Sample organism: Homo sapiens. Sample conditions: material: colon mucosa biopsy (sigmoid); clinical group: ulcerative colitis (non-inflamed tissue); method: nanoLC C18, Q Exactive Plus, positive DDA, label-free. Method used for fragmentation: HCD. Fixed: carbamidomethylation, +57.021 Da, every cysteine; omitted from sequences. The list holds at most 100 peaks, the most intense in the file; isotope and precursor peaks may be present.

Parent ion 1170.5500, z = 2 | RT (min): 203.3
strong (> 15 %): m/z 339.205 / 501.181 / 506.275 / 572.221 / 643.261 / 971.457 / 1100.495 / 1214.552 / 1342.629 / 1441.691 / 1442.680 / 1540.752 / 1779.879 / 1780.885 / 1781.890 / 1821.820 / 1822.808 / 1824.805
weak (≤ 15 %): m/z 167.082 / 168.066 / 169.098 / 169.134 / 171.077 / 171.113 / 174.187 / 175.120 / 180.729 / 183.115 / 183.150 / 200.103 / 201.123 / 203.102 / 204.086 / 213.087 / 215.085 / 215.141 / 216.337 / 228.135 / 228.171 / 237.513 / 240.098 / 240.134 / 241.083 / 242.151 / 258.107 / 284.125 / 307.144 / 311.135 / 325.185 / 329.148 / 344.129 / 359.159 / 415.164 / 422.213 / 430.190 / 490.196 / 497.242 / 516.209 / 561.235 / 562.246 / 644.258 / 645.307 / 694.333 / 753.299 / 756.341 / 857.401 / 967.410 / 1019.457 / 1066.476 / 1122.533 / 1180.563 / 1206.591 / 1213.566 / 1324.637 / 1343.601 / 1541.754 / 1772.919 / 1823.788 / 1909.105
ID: MTEQAPAAVVELENYGMPFSR (0.99)
PTMs: none
Formula: C102H158N26O33S2
Monoisotopic mass: 2339.0926 Da
Precursor mass error: -3.1 ppm
Backbone bonds with an ion: 12 of 20
Neutral mass: 2339.085 Da
What each peak is:
mz,ion
175.12,y(1)
506.28,y(4)
694.33,y(6)
857.40,y(7)
971.46,y(8)
1100.50,y(9)
1213.57,y(10)
1342.63,y(11)
1441.69,y(12)
1540.75,y(13)
1779.88,y(16)
490.20,b(4)
561.24,b(5)
215.09,b(2)-H2O
344.13,b(3)-H2O
169.10,internal-AP
171.11,internal-AV
200.10,internal-QA
240.10,internal-EQ-H2O
240.13,internal-APA
242.15,internal-AAV
258.11,internal-EQ
311.14,internal-EQA-H2O
329.15,internal-EQA
339.21,internal-PAAV
359.16,internal-TEQ
1541.75,y(13) isotope
1780.89,y(16) isotope
1781.89,y(16) 2nd isotope